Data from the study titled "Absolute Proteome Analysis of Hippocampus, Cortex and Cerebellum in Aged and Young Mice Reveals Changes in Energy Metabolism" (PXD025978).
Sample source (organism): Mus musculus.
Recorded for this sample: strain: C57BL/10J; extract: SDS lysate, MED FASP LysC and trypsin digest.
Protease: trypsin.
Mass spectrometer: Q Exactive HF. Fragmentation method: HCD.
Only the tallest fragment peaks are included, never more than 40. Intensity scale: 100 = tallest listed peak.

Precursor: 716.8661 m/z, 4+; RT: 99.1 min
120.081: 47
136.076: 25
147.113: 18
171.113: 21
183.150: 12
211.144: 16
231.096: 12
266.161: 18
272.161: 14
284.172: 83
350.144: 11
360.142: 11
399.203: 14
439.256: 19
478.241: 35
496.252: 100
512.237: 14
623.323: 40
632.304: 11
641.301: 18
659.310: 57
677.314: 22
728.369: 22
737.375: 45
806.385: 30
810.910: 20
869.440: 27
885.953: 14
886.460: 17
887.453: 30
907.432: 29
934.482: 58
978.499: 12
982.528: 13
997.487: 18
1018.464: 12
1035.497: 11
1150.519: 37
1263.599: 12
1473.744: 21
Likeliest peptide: GWLRDPNASPGDAGEQAIRQILDEAGK, weak, 60% or other, weak, 40%
Neutral mass: 2863.435 Da
What each peak is: 147.113 y1 +K, 885.953 y17++, 934.482 y18++ +P, 623.323 y18+++, 997.487 b9, 886.460 y17++ 13C